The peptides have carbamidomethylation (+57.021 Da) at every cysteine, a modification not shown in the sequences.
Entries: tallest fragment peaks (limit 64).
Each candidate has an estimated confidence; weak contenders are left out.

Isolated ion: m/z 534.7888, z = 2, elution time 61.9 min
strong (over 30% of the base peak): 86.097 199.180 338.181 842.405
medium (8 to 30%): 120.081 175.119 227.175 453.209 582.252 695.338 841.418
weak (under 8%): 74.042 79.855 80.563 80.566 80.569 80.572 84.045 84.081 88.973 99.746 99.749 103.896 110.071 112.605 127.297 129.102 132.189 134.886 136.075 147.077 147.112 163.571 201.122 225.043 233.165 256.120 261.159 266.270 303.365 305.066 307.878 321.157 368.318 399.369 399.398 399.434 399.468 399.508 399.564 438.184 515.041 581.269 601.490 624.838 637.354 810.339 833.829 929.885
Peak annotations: 175.119: y1, 338.181: y2, 453.209: y3, 582.252: y4, 695.338: y5, 842.405: y6, 227.175: b2, 321.157: y2-NH3, 199.180: a2, 233.165: int. IF-CO, 261.159: int. IF, 84.045: imm. E-H2O, 86.097: imm. L/I, 120.081: imm. F, 136.075: imm. Y
Assignment: LIFLEN(deam)YR
Reliability: 0.99
Mods: deamidation on N6 | Elemental formula: C51H77N11O14 | Intensity explained: 76% | Backbone bonds with an ion: 6 of 7 | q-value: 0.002

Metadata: Species: Schistosoma mansoni. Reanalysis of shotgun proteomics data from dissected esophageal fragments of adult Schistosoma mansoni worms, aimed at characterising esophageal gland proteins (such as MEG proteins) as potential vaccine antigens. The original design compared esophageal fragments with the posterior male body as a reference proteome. Recorded for this sample: material: esophageal fragment of adult worm; time: adult, 45 days after mouse infection. Protein cleavage by trypsin. Spectra were acquired on Q Exactive HF.